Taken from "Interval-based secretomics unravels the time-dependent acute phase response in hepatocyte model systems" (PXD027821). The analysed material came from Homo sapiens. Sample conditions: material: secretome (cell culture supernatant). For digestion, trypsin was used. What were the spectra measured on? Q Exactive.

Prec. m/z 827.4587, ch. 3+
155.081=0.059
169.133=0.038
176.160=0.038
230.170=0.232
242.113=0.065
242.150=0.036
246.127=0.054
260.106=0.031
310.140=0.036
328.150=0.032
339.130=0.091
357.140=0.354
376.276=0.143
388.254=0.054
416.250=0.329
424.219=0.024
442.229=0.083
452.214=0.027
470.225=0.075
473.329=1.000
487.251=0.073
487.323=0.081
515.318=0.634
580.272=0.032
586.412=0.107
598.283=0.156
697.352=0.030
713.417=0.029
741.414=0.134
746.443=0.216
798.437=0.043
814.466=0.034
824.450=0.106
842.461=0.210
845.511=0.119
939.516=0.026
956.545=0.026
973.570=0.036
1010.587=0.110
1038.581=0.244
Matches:
  (tmt)-WVPETPVPGSDLQVC(cam)LPK(tmt) (99%)
Modified residues: a TMT 6/10/11-plex tag on the N-terminus, carbamidomethylation on C15 and a TMT 6/10/11-plex tag on K18; Precursor mass error: -0.3 ppm; Backbone bonds with an ion: 12 of 17; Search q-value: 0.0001; Taxon: Homo sapiens
Assignments:
155.081 int PG
230.170 intact tag
242.113 int PGS
242.150 int LQ
260.106 int VC(cam)
310.140 int PET-H2O
328.150 int PET
357.140 int PGSD
376.276 y1
388.254 a1
416.250 b1
470.225 int PGSDL
473.329 y2
487.323 a2
515.318 b2
586.412 y3
598.283 int PGSDLQ
713.417 a4
741.414 b4
746.443 y4
814.466 a5
824.450 b5-H2O
842.461 b5
845.511 y5
939.516 b6
956.545 y6-NH3
973.570 y6
1010.587 a7
1038.581 b7